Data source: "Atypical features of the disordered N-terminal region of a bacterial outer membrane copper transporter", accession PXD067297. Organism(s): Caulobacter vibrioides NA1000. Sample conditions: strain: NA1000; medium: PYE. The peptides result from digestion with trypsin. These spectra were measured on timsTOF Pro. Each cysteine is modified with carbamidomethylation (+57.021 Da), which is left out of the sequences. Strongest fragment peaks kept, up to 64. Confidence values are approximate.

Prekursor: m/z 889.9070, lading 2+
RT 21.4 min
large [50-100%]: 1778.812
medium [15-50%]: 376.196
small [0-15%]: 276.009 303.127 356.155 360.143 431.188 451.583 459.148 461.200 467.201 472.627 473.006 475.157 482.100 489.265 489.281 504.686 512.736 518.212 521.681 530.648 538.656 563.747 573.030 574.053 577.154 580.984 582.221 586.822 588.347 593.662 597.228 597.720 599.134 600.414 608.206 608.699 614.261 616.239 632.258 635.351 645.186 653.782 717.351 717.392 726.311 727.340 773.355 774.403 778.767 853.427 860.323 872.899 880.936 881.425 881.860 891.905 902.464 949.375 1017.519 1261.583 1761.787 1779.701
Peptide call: GSGTQSNMNANEVISNR
Confidence: near certain
Other candidates: nothing close
Mods: none
Formula: C68H115N25O29S
Calculated monoisotopic mass: 1777.8013 Da
Share of listed intensity explained: 48%
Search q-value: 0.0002
Measured neutral mass: 1777.799 Da
Order taken from the database: G1-T4, M8-N9, A10-N11, S15-R17
Ion assignments: 376.20: y3, 489.28: y4, 588.35: y5, 717.39: y6, 902.46: y8, 1261.58: y11, 303.13: b4, 431.19: b5, 518.21: b6, 632.26: b7, 614.26: b7-H2O, 860.32: b9-NH3, 1778.81: precursor